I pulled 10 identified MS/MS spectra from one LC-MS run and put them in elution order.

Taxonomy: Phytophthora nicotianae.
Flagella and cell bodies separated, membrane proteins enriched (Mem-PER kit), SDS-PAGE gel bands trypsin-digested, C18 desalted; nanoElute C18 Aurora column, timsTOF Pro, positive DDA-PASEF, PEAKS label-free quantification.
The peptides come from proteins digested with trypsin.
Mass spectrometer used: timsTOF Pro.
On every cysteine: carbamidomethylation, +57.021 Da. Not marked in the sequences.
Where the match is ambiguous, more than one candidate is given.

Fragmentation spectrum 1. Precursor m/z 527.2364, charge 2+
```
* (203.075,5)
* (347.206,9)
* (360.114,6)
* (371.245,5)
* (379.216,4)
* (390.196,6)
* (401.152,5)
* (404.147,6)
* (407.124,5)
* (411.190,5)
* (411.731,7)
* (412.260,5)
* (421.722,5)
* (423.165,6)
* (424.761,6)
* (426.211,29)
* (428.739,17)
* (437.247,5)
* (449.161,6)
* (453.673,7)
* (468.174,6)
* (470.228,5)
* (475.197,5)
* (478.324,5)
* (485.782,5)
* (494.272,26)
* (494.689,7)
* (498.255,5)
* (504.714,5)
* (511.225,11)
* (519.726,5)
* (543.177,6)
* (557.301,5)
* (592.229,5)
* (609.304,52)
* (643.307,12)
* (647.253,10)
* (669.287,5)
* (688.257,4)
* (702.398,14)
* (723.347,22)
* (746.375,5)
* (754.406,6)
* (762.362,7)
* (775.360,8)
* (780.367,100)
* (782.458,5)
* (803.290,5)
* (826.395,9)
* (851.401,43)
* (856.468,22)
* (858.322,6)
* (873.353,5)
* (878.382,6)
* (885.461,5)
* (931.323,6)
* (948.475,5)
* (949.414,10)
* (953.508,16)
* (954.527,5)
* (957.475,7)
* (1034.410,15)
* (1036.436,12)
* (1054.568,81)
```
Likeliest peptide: DSAGNDFATR
Chance of being right: 99%
Calculated mass: 1052.4523 Da
Observed mass: 1052.458 Da
Stretches of unproven order: D1-S2, A8-R10
Annotated peaks: 347.21 y3, 426.21 y8++, 494.27 y4, 543.18 b6-NH3, 609.30 y5, 723.35 y6, 762.36 y7-H2O, 780.37 y7, 851.40 y8

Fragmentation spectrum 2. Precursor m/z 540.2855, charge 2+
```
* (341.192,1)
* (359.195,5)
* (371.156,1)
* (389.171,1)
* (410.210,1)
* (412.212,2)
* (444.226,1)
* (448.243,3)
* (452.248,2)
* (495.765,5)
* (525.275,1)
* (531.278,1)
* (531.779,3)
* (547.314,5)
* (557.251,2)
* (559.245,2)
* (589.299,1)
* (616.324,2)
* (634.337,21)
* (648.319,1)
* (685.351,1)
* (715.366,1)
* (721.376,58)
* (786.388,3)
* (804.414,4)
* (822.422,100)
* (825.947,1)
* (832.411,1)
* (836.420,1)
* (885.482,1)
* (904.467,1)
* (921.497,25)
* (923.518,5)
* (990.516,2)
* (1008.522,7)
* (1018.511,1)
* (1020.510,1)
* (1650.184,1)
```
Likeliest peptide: ASVTSSVDSVK
Chance of being right: 99%
Calculated mass: 1078.5506 Da
Observed mass: 1078.556 Da
Stretches of unproven order: D8-K11
Annotated peaks: 359.20 b4, 389.17 int SSVD, 448.24 y4, 452.25 y9-H2O++, 495.77 y10-H2O++, 531.28 prec-H2O++, 531.78 prec-NH3++, 547.31 y5, 616.32 y6-H2O, 634.34 y6, 721.38 y7, 804.41 y8-H2O, 822.42 y8, 904.47 y9-NH3, 921.50 y9, 990.52 y10-H2O, 1008.52 y10

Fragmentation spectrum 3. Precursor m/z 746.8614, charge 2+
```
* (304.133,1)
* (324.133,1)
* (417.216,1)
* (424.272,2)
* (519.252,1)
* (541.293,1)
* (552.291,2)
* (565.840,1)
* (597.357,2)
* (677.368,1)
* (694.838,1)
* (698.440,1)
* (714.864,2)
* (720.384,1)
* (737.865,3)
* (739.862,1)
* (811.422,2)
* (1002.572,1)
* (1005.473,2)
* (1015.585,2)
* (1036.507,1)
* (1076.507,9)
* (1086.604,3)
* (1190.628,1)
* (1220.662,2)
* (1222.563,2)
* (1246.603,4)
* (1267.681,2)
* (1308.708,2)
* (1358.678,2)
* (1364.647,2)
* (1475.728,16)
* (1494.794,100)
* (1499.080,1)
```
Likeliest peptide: M[Oxidation]VGLAEETQVM[Oxidation]PR
Chance of being right: 90%
Calculated mass: 1491.7062 Da
Observed mass: 1491.708 Da
Stretches of unproven order: M1-V2, E6-R13
Annotated peaks: 304.13 b3, 417.22 b4, 714.86 prec-CH4SO++, 737.87 prec-H2O++, 1005.47 y8, 1076.51 y9, 1246.60 y11

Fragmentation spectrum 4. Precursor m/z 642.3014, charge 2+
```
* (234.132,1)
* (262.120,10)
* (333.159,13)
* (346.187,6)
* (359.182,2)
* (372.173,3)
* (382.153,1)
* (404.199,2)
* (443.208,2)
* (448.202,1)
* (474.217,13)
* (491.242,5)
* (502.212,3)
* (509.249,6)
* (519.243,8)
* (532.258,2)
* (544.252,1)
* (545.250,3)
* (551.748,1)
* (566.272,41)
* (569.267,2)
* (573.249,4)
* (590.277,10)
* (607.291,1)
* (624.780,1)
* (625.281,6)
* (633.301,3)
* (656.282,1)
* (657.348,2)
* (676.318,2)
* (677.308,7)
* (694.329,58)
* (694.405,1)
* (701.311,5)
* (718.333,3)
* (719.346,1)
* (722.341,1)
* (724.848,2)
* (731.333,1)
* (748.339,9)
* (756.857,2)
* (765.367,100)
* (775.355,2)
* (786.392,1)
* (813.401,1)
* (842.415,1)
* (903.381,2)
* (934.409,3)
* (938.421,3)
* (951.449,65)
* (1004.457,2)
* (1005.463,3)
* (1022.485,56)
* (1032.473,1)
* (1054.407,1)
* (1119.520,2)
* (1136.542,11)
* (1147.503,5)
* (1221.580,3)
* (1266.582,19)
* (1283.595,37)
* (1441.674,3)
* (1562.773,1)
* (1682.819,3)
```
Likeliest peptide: FNAWAQGYGNR
Chance of being right: 99%
Calculated mass: 1282.5843 Da
Observed mass: 1282.588 Da
Stretches of unproven order: G9-R11
Annotated peaks: 262.12 b2, 333.16 b3, 346.19 y3, 443.21 int NAWA, 491.24 y4-H2O, 502.21 b4-NH3, 509.25 y4, 519.24 b4, 566.27 y5, 573.25 b5-NH3, 590.28 b5, 633.30 prec-H2O++, 677.31 y6-NH3, 694.33 y6, 701.31 b6-NH3, 718.33 b6, 748.34 y7-NH3, 765.37 y7, 775.36 b7, 934.41 y8-NH3, 938.42 b8, 951.45 y8, 1005.46 y9-NH3, 1022.49 y9, 1136.54 y10, 1283.60 prec

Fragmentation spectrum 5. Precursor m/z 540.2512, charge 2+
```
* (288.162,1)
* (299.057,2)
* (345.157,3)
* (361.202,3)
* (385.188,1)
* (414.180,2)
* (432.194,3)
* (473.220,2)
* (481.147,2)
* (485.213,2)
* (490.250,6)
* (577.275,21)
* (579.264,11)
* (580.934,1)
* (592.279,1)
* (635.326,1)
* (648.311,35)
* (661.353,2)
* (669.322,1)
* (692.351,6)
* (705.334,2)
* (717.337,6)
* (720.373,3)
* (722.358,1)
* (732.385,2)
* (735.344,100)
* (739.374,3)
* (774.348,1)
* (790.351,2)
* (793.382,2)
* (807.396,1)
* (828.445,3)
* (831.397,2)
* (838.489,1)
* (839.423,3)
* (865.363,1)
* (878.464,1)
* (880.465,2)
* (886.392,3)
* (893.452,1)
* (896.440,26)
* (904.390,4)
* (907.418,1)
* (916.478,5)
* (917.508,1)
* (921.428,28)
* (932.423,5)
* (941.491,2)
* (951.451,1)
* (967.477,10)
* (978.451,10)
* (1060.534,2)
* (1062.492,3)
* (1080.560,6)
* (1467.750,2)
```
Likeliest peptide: TGWSASEWR
Chance of being right: 99%
Calculated mass: 1078.4832 Da
Observed mass: 1078.488 Da
Stretches of unproven order: W8-R9
Annotated peaks: 345.16 b3, 361.20 y2, 414.18 b4-H2O, 432.19 b4, 473.22 y3-NH3, 485.21 b5-H2O, 490.25 y3, 577.28 y4, 648.31 y5, 717.34 y6-H2O, 735.34 y6, 904.39 y7-NH3, 921.43 y7, 978.45 y8
Further peaks fit a co-eluting peptide: LAGFITSDEK, 2+, precursor 540.79. Ions: 579.26 y5, 692.35 y6, 839.42 y7, 896.44 y8, 967.48 y9

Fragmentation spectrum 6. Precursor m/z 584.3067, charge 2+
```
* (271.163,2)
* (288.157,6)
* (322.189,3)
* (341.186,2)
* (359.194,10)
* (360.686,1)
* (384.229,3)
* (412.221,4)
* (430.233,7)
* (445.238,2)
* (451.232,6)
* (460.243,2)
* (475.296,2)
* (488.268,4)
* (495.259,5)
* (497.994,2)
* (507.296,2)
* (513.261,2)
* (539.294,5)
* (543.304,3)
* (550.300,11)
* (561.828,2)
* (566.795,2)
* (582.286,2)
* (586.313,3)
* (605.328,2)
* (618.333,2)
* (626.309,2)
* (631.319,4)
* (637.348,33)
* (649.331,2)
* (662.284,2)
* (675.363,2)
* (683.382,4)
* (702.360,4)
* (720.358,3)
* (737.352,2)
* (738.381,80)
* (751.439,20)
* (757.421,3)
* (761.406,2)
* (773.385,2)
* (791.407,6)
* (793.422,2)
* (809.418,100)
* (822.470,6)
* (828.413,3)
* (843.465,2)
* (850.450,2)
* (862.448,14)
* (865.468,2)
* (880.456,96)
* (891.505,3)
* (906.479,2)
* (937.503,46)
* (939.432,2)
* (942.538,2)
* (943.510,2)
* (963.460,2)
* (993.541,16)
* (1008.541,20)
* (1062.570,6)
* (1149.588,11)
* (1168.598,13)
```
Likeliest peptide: SSLAATSVEFR
Chance of being right: 99%
Calculated mass: 1166.5932 Da
Observed mass: 1166.599 Da
Stretches of unproven order: T6-S7, F10-R11
Annotated peaks: 288.16 b3, 322.19 y2, 341.19 b4-H2O, 359.19 b4, 360.69 y6-H2O++, 412.22 b5-H2O, 430.23 b5, 451.23 y3, 488.27 y9-H2O++, 550.30 y4, 738.38 y6, 791.41 y7-H2O, 809.42 y7, 828.41 b9-H2O, 862.45 y8-H2O, 880.46 y8, 993.54 y9, 1062.57 y10-H2O

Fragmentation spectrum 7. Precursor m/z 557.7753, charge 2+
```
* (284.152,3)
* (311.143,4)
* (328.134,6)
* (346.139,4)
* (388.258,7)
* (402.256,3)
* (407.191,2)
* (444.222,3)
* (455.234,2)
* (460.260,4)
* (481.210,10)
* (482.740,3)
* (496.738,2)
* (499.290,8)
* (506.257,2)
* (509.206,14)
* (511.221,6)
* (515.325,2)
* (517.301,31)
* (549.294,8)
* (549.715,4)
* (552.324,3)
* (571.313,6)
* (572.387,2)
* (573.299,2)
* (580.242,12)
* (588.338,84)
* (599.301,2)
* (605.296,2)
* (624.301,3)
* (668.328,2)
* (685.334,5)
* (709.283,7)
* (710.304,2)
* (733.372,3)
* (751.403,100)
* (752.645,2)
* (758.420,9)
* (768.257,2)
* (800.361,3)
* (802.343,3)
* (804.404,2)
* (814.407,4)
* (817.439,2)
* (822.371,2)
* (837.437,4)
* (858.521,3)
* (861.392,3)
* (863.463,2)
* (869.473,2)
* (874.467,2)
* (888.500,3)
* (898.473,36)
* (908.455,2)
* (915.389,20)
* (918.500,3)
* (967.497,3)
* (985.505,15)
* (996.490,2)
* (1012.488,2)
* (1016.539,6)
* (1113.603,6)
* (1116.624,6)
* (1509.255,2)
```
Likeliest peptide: ESFYAELQK
Chance of being right: 99%
Calculated mass: 1113.5342 Da
Observed mass: 1113.536 Da
Stretches of unproven order: L7-K9
Annotated peaks: 311.14 int FY, 346.14 b3-H2O, 388.26 y3, 499.29 y4-H2O, 509.21 b4-H2O, 511.22 int FYAE, 517.30 y4, 571.31 y5-NH3, 580.24 b5-H2O, 588.34 y5, 709.28 b6-H2O, 751.40 y6, 822.37 b7-H2O, 898.47 y7, 967.50 y8-H2O, 985.51 y8

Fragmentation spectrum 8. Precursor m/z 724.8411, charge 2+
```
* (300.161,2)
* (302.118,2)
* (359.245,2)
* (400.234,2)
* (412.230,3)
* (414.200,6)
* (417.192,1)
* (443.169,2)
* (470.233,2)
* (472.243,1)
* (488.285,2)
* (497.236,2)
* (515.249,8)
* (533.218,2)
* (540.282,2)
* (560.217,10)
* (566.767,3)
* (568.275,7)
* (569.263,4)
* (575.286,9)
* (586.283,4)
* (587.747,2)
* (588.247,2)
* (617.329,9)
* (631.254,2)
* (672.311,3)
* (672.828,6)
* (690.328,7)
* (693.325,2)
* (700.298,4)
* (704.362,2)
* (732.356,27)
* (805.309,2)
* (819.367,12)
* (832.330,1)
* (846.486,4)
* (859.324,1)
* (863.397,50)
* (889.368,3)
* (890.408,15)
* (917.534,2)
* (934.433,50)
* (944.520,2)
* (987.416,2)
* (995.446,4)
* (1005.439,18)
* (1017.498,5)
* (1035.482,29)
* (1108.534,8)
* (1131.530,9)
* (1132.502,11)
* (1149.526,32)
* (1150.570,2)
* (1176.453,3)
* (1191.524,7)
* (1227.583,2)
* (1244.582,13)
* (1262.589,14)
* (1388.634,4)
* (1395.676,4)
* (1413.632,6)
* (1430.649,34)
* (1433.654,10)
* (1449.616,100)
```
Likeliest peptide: DALNTAMDEELAR
Chance of being right: 99%
Calculated mass: 1447.6613 Da
Observed mass: 1447.668 Da
Stretches of unproven order: D1-L3, L11-R13
Annotated peaks: 359.25 y3, 414.20 b4, 488.29 y4, 497.24 b5-H2O, 515.25 b5, 568.28 b6-H2O, 569.26 b6-NH3, 586.28 b6, 617.33 y5, 700.30 b7-NH3, 732.36 y6, 863.40 y7, 934.43 y8, 1035.48 y9, 1132.50 y10-NH3, 1149.53 y10

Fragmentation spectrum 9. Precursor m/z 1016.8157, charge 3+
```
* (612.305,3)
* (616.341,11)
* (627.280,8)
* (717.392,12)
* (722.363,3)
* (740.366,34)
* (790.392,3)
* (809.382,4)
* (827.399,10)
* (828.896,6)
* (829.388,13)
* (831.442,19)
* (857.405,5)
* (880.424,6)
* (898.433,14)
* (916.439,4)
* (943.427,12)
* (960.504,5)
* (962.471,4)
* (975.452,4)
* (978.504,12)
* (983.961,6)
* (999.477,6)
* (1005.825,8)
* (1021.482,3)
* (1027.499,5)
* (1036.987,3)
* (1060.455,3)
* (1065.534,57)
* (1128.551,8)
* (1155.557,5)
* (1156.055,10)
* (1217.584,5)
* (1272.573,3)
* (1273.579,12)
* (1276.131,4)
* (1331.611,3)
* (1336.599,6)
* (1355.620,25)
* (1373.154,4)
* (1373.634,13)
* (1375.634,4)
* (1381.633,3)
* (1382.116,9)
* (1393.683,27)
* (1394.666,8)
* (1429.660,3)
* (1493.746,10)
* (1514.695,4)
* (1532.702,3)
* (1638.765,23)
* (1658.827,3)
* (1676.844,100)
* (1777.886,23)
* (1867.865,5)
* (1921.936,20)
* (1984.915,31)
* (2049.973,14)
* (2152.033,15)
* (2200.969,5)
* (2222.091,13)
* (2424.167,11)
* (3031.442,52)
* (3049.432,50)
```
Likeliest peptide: FSTYQLSATEGSTPSVGDGVSFNTNNVLR
Chance of being right: 90%
Calculated mass: 3047.4472 Da
Observed mass: 3047.425 Da
Stretches of unproven order: F1-Q5, E10-S12, P14-V20, S21-R29
Annotated peaks: 627.28 b5, 722.36 b6-H2O, 740.37 b6, 809.38 b7-H2O, 827.40 b7, 880.42 b8-H2O, 898.43 b8, 960.50 y8-NH3, 999.48 b9, 1272.57 b12, 1355.62 b13-H2O, 1373.63 b13, 1375.63 y13-NH3, 1638.77 b16-H2O, 1658.83 y16-NH3, 1867.87 b19-H2O, 1984.92 b20, 2049.97 y20, 2200.97 b22-H2O, 2222.09 y22

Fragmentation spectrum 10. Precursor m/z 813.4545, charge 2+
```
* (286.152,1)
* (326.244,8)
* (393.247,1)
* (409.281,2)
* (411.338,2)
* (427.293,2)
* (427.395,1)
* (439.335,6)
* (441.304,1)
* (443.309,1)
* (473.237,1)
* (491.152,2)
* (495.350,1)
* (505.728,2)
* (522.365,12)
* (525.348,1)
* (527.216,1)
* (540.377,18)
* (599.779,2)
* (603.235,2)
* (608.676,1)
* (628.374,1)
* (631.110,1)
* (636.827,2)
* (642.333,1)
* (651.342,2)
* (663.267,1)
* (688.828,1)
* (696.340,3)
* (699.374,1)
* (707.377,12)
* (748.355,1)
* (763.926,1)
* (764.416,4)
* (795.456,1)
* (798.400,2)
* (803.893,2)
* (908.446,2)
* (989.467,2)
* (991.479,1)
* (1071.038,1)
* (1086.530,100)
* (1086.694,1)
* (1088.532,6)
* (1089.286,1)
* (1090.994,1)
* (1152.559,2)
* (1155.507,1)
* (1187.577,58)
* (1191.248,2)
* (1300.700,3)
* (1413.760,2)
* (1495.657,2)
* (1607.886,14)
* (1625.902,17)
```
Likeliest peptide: VLLITPPCIIDSER
Chance of being right: 90%
Calculated mass: 1624.8858 Da
Observed mass: 1624.894 Da
Stretches of unproven order: P7-R14
Annotated peaks: 286.15 y2-H2O, 326.24 b3, 411.34 a4, 439.34 b4, 522.37 b5-H2O, 540.38 b5, 696.34 int PPCIID, 707.38 y12++, 763.93 y13++, 989.47 y8, 1086.53 y9, 1187.58 y10, 1413.76 y12, 1625.90 prec